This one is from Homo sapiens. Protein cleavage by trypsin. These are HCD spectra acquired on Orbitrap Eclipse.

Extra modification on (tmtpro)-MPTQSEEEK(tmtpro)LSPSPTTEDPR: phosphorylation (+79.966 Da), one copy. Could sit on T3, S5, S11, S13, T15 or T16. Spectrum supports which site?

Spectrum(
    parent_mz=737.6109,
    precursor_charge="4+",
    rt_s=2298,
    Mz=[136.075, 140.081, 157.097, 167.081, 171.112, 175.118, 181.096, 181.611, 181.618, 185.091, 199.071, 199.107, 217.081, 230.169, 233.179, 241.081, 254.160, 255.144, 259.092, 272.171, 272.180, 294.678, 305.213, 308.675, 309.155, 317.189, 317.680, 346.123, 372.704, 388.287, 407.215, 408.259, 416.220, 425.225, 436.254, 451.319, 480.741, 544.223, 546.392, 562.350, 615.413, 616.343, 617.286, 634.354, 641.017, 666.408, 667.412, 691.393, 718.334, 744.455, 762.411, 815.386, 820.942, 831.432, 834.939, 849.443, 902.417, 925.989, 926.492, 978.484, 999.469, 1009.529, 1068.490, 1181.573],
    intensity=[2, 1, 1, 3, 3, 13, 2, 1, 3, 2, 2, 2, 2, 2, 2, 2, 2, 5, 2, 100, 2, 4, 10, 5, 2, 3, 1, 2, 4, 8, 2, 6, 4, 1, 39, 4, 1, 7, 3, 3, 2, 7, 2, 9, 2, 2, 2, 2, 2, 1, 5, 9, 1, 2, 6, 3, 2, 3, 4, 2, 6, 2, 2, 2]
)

Assigned site S11: (tmtpro)-MPTQSEEEK(tmtpro)LS(ph)PSPTTEDPR. Checked against y8 at 902.417 and y9 at 999.469: S11 fits, no fit for S13. Compatible with y7 at 815.386, y8 at 902.417 and y9 at 999.469: S11. Not compatible: T15. Looking at y7 at 815.386, y8 at 902.417 and y9 at 999.469, the match is with S11, not with T16.

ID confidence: firm, 99%
Fragment matches: 272.171 -> y2, 436.254 -> b1, 175.118 -> y1, 305.213 -> cleaved tag, 815.386 -> y7, 634.354 -> b3, 544.223 -> internal-PTTED, 616.343 -> b3-H2O, 408.259 -> a1, 834.939 -> b9++, 999.469 -> y9, 762.411 -> b4, 255.144 -> y2-NH3, 926.492 -> b11-H3PO4++ M+1, 562.350 -> internal-EK(tmtpro), 167.081 -> internal-PS-H2O, 171.112 -> internal-PT-CO, 546.392 -> internal-K(tmtpro)L, 849.443 -> b5, 925.989 -> b11-H3PO4++, 902.417 -> y8, 217.081 -> internal-SE, 831.432 -> b5-H2O, 346.123 -> internal-SEE, 691.393 -> internal-EEK(tmtpro), 181.096 -> internal-PT-H2O, 254.160 -> y2-H2O, 718.334 -> y6, 978.484 -> b6, 241.081 -> internal-EE-H2O, 1068.490 -> y10-H3PO4, 199.107 -> internal-PT, 199.071 -> internal-SE-H2O, 1181.573 -> y11-H3PO4, 259.092 -> internal-EE, 185.091 -> internal-PS, 617.286 -> y5, 157.097 -> internal-PS-CO